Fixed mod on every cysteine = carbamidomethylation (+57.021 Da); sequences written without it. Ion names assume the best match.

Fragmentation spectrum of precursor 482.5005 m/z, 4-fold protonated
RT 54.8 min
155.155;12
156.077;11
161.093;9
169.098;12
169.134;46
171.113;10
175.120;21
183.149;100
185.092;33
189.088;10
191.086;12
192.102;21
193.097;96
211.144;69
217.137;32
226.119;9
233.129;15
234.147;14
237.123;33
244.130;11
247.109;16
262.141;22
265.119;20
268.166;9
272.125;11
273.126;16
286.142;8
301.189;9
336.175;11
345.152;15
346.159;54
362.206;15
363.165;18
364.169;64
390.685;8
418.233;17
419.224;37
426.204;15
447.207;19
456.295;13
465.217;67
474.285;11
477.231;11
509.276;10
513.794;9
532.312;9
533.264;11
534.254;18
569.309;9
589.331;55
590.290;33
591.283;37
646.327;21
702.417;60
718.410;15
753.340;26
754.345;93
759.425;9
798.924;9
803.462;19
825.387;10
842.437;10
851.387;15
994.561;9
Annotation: 217.137 a2 | 362.206 y3 | 477.231 y4 | 718.410 y6 | 994.561 y8
Leading candidate: IMSTEDKQYLKLDNTK [highly likely, 90%]
Modified residues: none | Molecular formula: C83H139N21O29S | Calculated mass: 1925.9768 Da | Precursor mass error: -2.0 ppm | Intensity explained: 5% | Cleavages seen: 4 of 15 | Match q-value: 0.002 | Observed mass: 1925.973 Da

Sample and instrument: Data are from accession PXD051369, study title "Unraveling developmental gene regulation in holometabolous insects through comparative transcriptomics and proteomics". Sample: Bombyx mori. Proteins were cut into peptides with trypsin. Run on Orbitrap Exploris 480, fragmented with HCD.